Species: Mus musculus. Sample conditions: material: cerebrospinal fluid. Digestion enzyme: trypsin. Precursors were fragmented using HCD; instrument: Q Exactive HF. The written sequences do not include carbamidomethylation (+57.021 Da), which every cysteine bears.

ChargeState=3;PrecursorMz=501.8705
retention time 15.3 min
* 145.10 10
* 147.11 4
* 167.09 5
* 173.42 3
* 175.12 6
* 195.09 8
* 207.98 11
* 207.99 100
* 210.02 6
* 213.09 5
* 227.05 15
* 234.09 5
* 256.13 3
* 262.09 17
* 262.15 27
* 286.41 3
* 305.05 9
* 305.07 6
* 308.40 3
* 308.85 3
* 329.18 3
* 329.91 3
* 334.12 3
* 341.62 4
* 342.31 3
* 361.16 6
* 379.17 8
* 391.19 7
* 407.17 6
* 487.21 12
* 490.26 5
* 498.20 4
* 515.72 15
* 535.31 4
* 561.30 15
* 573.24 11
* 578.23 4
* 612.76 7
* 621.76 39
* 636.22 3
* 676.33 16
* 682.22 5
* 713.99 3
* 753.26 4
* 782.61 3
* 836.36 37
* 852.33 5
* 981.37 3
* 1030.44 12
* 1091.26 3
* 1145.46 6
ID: TCPDGHCDAVESR, probability 99%
PTMs: only the fixed ones
Calculated mass: 1502.5878 Da
Mass error: +1.2 ppm
Matched intensity: 53%
Source protein: Proto-oncogene tyrosine-protein kinase receptor Ret (Ret, P35546)
Taxon: Mus musculus
Measured neutral mass: 1502.590 Da
Fragment ions:
* 145.10 10 ?
* 147.11 4 ?
* 167.09 5 int GH-CO
* 173.42 3 ?
* 175.12 6 y(1)
* 195.09 8 int GH
* 207.98 11 ?
* 207.99 100 ?
* 210.02 6 ?
* 213.09 5 int PD
* 227.05 15 ?
* 234.09 5 a(2)
* 256.13 3 ?
* 262.09 17 b(2)
* 262.15 27 y(2)
* 286.41 3 ?
* 305.05 9 ?
* 305.07 6 ?
* 308.40 3 ?
* 308.85 3 ?
* 329.18 3 ?
* 329.91 3 ?
* 334.12 3 ?
* 341.62 4 ?
* 342.31 3 ?
* 361.16 6 ?
* 379.17 8 ?
* 391.19 7 y(3)
* 407.17 6 int PDGH
* 487.21 12 y(8)^2+
* 490.26 5 y(4)
* 498.20 4 ?
* 515.72 15 y(9)^2+
* 535.31 4 ?
* 561.30 15 y(5)
* 573.24 11 y(10)^2+
* 578.23 4 ?
* 612.76 7 y(11)-H2O^2+
* 621.76 39 y(11)^2+
* 636.22 3 ?
* 676.33 16 y(6)
* 682.22 5 int PDGHCD
* 713.99 3 ?
* 753.26 4 ?
* 782.61 3 ?
* 836.36 37 y(7)
* 852.33 5 ?
* 981.37 3 ?
* 1030.44 12 y(9)
* 1091.26 3 ?
* 1145.46 6 y(10)